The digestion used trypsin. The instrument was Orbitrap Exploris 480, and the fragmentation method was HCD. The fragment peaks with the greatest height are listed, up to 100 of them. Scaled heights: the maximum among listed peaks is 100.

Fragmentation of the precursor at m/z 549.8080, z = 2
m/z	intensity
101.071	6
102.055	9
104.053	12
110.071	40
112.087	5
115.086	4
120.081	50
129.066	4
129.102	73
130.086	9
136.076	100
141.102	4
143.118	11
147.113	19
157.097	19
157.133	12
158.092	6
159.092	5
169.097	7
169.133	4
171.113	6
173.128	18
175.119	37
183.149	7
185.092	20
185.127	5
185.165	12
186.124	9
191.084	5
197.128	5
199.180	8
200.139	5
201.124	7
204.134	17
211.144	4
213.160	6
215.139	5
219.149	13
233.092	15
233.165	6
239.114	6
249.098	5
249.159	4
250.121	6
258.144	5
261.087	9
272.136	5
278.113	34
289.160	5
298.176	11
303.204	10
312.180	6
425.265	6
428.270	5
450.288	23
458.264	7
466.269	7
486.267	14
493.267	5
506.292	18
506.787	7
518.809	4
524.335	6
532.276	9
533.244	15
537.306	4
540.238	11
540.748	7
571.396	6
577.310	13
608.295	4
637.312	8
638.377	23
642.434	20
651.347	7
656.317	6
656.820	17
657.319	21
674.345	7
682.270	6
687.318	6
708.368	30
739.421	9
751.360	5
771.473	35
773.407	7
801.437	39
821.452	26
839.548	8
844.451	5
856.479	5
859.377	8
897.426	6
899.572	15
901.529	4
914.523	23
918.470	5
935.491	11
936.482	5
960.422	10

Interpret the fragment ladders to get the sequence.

The precursor m/z of 549.8080 at charge 2+ translates to a neutral mass of 1097.601 Da.

Beginning at water plus a proton (19.018), read the y ions from the C-terminus:
y1 175.119: +156.101 = R
y2 312.180: +137.061 = H
y3 425.265: +113.085 = L/I
y4 524.335: +99.070 = V
y5 638.377: +114.042 = N
y6 801.437: +163.060 = Y
y7 914.523: +113.086 = L/I
From the last y ion to the intact peptide (MH+): 184.09 = a gap that fits P + S (order open)

b fragments, read from the N-terminus, starting with one proton (1.007):
b2 185.092: +184.085 = a gap that fits P + S (order open)
b3 298.176: +113.084 = L/I
b ion 674.345: +376.169 = an unread stretch
Spacing between the final b ion and MH+ minus water: 406.25 = an unread stretch

Putting the steps together: (184.085 Da)LYNVLHR. This is not a full sequence. Leu and Ile weigh the same, so both are written L.

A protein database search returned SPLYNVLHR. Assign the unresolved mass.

- SP: calculated 184.085, observed 184.085
Whole peptide: calculated 1097.598 Da, measured 1097.601.

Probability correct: 99%
Assignments: 110.071 is Imm-H; 112.087 is Imm-R-NH3; 136.076 is Imm-Y; 157.097 is a2; 158.092 is y1-NH3; 175.119 is y1; 185.092 is b2; 298.176 is b3; 312.180 is y2; 425.265 is y3; 506.292 is y8++; 524.335 is y4; 638.377 is y5; 657.319 is b6-NH3; 674.345 is b6; 801.437 is y6; 914.523 is y7
Looks chimeric with: YNLGNAYVGK, 2+, precursor 549.78. Ions: 147.113 is y1; 204.134 is y2; 278.113 is b2; 303.204 is y3; 466.269 is y4; 537.306 is y5; 651.347 is y6; 708.368 is y7; 821.452 is y8; 935.491 is y9